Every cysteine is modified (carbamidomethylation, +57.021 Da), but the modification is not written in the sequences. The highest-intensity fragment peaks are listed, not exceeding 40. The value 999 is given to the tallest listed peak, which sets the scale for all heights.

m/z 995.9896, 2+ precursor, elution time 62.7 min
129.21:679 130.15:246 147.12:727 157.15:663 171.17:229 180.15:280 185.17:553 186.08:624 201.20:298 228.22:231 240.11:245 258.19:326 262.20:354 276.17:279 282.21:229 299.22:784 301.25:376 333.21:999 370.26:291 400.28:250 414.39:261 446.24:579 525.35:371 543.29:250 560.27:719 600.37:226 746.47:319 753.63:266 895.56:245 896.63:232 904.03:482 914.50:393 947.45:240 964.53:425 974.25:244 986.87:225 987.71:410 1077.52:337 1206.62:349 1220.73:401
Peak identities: {"y1": 147.12, "y2": 276.17, "y3": 333.21, "y4": 446.24, "y5": 560.27, "y7": 746.47, "y8": 964.53, "y9": 1077.52, "y10": 1206.62, "y16 2+": 904.03, "b2": 185.17, "b3": 299.22, "b4": 370.26, "b6": 600.37, "b9": 914.50, "y1-H2O": 129.21, "y2-H2O": 258.19, "y5-NH3": 543.29, "y8-NH3": 947.45, "b3-NH3": 282.21, "a2": 157.15, "p-H2O 2+": 986.87}
Peptide call: ALNADDGKEIW(+31.99)SVNLGEK (fairly confident)
Mods: dioxidation on W11
Precursor error: +0.1 ppm
Matched intensity: 64%
Backbone bonds with an ion: 13 of 17
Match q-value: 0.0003
Residues whose order the peaks leave open: A1-L2, G7-K8, S12-V13

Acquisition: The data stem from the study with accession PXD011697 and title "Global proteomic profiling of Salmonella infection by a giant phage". Experimental condition: organism: Salmonella enterica serovar Typhimurium; material: cells; medium: M9CA medium with glucose. enzyme=trypsin. The instrument used was Orbitrap Fusion Lumos. MS2 resolution: low (0.5 m/z tolerance).